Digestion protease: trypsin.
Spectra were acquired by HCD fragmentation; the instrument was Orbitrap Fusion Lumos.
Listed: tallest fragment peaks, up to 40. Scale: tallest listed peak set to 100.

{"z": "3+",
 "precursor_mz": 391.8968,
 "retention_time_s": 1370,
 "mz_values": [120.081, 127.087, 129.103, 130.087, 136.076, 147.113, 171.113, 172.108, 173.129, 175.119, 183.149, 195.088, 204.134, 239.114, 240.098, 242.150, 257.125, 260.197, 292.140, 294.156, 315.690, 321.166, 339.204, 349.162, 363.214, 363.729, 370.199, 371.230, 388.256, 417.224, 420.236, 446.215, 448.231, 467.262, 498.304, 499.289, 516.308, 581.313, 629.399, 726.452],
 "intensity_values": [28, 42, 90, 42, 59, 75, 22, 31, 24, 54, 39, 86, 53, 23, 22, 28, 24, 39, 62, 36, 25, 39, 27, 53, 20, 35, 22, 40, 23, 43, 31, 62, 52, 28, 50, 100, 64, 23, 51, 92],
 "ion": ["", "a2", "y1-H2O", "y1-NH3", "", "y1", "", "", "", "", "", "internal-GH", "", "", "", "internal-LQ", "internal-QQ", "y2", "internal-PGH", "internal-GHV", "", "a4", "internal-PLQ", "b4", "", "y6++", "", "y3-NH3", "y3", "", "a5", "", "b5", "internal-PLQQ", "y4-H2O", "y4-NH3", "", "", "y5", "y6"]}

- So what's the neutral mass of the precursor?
  The value is 1172.669 Da, the product of (m/z − 1.00728) and 3.

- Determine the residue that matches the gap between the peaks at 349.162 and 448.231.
  Subtraction gives 99.069, which matches the residue mass of valine (V) (99.068).

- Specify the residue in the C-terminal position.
  K, that is, lysine.

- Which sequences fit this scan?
  GPGHVPLQQLK
Confidence in the match: secure, 99%
Runners-up: none

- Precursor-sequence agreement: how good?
  With a calculated m/z of 391.8961, the error comes to +1.7 ppm.

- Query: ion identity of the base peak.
  The peak at m/z 499.289 is y4-NH3: the last 4 residues (QQLK), charge 1+ after loss of ammonia.

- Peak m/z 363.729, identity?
  It is y6++ at m/z 363.729: the last 6 residues (PLQQLK), charge 2+.

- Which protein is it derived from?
  5-hydroxybenzimidazole synthase BzaA (bzaA, Q2RHR4), residues 266 to 276; the same sequence is also encoded elsewhere (other genes: 2).